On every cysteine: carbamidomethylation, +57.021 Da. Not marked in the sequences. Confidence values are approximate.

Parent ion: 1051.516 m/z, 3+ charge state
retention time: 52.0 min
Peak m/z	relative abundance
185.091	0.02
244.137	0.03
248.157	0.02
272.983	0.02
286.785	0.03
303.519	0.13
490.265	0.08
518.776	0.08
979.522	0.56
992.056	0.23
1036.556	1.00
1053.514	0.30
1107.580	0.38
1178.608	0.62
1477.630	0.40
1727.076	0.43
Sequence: AAPGFTDVM[Oxidation]GEGGEVQGLELAAGPGGGHVVQTK, probability 0.60; something unlisted, probability 0.40
Precursor neutral mass: 3151.526 Da
Assigned peaks: [(248.157, "y2"), (490.265, "y10(2+)"), (518.776, "y11(2+)"), (979.522, "y10"), (1107.580, "y12"), (1178.608, "y13")]

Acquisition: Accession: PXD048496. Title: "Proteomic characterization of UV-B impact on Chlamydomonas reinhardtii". The sample was obtained from Chlamydomonas reinhardtii. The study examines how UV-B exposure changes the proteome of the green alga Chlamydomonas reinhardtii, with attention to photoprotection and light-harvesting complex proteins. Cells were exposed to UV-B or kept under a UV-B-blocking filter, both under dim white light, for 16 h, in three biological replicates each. Sample details: material: cells, membrane-enriched pellet; treatment: control (UV-B blocked); time: 16 h; medium: High Salt Medium. The proteins were cleaved with trypsin. For these measurements the instrument was Q Exactive HF.